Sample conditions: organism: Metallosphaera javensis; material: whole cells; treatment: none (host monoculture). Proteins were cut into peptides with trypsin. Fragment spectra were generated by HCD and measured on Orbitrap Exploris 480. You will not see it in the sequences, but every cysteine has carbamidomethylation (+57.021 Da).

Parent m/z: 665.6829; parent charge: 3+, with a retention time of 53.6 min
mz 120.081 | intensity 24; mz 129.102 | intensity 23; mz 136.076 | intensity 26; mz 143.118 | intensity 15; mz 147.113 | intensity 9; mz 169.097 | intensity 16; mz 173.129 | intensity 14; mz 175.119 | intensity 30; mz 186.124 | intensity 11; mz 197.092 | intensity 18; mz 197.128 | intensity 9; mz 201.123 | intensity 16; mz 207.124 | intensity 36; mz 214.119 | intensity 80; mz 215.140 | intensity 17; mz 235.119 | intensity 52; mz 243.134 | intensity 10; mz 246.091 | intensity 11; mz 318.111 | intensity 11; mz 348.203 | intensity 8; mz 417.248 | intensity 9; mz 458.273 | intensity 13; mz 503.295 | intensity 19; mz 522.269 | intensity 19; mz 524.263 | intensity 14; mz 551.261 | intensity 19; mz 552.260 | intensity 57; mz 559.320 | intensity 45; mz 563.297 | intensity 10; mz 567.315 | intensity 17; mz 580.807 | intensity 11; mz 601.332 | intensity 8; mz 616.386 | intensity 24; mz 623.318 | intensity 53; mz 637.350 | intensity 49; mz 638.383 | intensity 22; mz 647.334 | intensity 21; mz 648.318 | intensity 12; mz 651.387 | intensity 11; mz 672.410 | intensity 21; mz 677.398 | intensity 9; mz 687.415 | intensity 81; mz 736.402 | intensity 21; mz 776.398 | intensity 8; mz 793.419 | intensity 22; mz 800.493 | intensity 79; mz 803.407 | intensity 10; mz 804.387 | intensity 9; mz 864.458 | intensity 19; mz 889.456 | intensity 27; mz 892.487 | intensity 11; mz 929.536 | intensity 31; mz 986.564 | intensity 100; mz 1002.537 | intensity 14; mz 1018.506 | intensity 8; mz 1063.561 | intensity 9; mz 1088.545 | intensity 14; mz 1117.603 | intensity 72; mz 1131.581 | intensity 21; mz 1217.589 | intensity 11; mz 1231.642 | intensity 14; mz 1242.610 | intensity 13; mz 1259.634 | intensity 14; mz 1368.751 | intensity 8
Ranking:
1) ISQPHPTQLEQITSLM(ox)R | 99%
Modified residues: oxidation on M16
Elemental formula: C85H143N25O28S
Theoretical neutral mass: 1994.0255 Da
Mass error: +0.7 ppm
Cleavages seen: 9 of 16
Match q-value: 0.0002
Precursor neutral mass: 1994.027 Da
Order not fixed by the main ion series: I1-S2, Q3-H5, P6-Q8, S14-M16
Marked peaks:
- a2, 173.129
- y1, 175.119
- b2, 201.123
- y4-CH4SO, 458.273
- y4, 522.269
- y5-CH4SO, 559.320
- b5, 563.297
- y5, 623.318
- y6, 736.402
- y13-H2O++, 776.398
- y7, 864.458
- b8, 889.456
- b9, 1002.537
- b10, 1131.581
- b11-NH3, 1242.610
- b11, 1259.634
- y12-CH4SO, 1368.751
Probably mixed in: VNMGEIAINTIR (2+, m/z 665.86): b2 214.119, y4 503.295, y6 687.415, y7 800.493, y8 929.536, y9 986.564, y10 1117.603, y11 1231.642